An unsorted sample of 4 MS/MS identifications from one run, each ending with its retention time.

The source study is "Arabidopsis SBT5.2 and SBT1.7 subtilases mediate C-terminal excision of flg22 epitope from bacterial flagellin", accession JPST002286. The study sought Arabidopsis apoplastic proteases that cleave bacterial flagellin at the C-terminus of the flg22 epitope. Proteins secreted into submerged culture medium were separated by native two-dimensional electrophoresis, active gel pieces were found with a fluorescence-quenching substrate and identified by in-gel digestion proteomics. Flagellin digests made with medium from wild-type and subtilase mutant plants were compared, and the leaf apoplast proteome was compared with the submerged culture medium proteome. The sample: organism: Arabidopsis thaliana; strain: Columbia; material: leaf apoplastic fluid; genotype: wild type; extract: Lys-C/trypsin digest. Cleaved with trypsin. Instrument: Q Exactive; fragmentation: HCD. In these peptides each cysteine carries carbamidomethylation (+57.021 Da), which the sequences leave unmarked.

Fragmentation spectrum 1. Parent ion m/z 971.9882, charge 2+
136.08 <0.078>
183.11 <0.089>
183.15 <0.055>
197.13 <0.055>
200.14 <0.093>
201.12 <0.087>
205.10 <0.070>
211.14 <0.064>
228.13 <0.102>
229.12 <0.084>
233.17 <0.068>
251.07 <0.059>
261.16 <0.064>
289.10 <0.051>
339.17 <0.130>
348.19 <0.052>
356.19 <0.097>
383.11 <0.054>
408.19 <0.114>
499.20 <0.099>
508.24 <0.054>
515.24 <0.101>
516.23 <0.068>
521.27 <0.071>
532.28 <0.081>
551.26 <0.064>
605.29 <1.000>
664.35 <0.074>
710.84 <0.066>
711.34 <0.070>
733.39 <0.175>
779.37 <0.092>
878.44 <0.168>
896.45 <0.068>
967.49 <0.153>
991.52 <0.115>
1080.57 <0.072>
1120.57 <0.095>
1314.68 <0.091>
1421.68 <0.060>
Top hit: QVQCISFIAYKPPSFTG (confident)
What each peak is:
136.08: imm. Y
183.11: int. IS-18
200.14: a2
201.12: int. IS
228.13: b2
233.17: int. FI-28
261.16: int. FI
289.10: int. QC
339.17: b3-17
348.19: int. ISF
356.19: b3
499.20: b4-17
508.24: y5
516.23: b4
532.28: y10-17^2
605.29: y6
733.39: y7
878.44: y8-18
896.45: y8
967.49: y9
1080.57: y10
1314.68: y12
Eluted at 69.1 min

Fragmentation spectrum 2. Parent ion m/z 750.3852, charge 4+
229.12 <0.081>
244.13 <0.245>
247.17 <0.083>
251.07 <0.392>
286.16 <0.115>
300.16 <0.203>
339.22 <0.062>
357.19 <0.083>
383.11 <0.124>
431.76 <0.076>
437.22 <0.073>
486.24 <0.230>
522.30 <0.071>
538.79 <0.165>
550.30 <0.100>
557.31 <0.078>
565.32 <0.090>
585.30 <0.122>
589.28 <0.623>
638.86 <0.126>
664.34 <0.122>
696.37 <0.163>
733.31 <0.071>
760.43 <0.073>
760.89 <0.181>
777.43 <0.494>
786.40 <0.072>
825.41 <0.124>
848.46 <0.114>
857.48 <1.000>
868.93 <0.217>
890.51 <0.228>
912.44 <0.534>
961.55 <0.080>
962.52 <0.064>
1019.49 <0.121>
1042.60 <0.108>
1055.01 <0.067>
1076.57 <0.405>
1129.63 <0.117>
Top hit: LDAHLGGLLADVSSEEDFSGKPGQSTVLR (confident)
What each peak is:
229.12: b2
300.16: b3
437.22: b4
522.30: a5
538.79: b11^2
550.30: b5
565.32: y11^2
638.86: y12^2
664.34: b7
696.37: y13^2
760.43: y7
760.89: y14^2
777.43: b8
825.41: y15^2
857.48: y8
868.93: y16^2
890.51: b9
912.44: y17^2
961.55: b10
1019.49: y19^2
1042.60: y10
1055.01: y20^2
1076.57: b11
1129.63: y11
Eluted at 66.0 min

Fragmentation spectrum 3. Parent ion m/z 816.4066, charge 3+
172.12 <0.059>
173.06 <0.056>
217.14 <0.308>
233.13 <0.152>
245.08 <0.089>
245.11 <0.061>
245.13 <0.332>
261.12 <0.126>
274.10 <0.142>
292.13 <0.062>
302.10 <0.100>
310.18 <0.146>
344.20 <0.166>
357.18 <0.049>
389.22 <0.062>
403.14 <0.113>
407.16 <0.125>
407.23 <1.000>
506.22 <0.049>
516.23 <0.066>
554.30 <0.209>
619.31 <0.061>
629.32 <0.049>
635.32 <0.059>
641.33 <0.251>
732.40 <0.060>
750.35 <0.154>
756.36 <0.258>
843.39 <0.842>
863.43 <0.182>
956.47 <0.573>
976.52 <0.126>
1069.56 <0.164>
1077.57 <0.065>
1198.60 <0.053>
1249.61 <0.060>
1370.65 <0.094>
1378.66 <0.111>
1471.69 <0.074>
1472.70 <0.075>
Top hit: MLVYQDLLTGDELLSDSFPYK (confident)
What each peak is:
173.06: int. GD
217.14: a2
233.13: int. PY-28
245.08: int. DE
245.13: b2
261.12: int. PY
274.10: int. TGD
292.13: int. YQ
302.10: int. GDE
310.18: y2
344.20: b3
357.18: int. QDL
389.22: y3-18
403.14: int. TGDE
407.16: int. YQD
407.23: y3
506.22: int. VYQD
554.30: y4
635.32: b5
641.33: y5
750.35: b6
756.36: y6
843.39: y7
863.43: b7
956.47: y8
976.52: b8
1069.56: y9
1077.57: b9
1198.60: y10
1249.61: b11
1370.65: y12
1378.66: b12
1471.69: y13
1472.70: y13 M+1
Eluted at 90.2 min

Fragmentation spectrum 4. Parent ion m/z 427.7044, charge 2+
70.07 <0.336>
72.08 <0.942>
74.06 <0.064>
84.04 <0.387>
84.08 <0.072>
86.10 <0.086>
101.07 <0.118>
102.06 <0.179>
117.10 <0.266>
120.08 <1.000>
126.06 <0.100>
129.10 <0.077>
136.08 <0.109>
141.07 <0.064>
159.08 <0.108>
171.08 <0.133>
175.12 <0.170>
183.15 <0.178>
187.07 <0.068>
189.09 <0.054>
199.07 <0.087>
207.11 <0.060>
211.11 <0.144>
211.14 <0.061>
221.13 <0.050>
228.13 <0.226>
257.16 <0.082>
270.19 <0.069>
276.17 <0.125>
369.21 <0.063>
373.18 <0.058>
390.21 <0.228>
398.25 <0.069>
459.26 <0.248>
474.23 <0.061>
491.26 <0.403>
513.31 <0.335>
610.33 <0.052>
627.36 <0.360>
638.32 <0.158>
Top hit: ESFTNTR (confident)
What each peak is:
74.06: imm. T
84.04: imm. E-18
102.06: a1
120.08: imm. F
175.12: y1
189.09: a2
199.07: b2-18
276.17: y2
373.18: y3-17
390.21: y3
474.23: y4-17
491.26: y4
638.32: y5
Eluted at 12.4 min